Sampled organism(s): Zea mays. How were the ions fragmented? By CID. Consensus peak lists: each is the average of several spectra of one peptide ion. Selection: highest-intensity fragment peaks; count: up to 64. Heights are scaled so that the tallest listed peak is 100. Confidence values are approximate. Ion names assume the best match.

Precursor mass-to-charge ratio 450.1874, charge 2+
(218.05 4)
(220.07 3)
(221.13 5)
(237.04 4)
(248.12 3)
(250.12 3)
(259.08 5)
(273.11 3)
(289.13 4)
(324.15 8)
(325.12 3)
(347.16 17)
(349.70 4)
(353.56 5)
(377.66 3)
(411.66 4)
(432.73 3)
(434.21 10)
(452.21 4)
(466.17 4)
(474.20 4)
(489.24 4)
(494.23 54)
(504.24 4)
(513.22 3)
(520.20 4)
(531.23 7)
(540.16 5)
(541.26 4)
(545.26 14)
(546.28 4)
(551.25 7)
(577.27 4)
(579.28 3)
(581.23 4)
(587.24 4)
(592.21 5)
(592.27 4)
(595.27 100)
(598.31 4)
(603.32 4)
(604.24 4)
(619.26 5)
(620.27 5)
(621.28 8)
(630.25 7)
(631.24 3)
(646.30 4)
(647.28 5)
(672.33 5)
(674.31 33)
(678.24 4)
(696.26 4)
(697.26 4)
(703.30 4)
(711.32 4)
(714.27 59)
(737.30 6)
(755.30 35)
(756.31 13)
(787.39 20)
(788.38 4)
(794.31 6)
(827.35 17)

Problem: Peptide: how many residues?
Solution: Number of residues: 8.

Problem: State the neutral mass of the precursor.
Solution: 898.360 Da, calculated as (m/z − 1.00728) × 2.

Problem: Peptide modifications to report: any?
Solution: Yes, report carbamidomethylation on C3.

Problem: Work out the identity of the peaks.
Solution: [(347.16, "y3 +GDR"), (494.23, "y4 +F"), (595.27, "y5 +T"), (755.30, "y6 +C[Carbamidomethyl]"), (273.11, "y2-NH3"), (577.27, "y5-H2O"), (289.13, "y5-H2O²⁺"), (737.30, "y6-H2O"), (592.21, "b6-H2O"), (466.17, "internal-C[Carbamidomethyl]TFG"), (756.31, "y6+i")]

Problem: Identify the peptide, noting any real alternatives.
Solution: GSC[Carbamidomethyl]TFGDR
Match probability: 0.99

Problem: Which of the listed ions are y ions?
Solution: y3, y4, y5 and y6.

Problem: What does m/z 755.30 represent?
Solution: m/z 755.30 corresponds to y6, i.e. the last 6 residues (CTFGDR), charge 1+.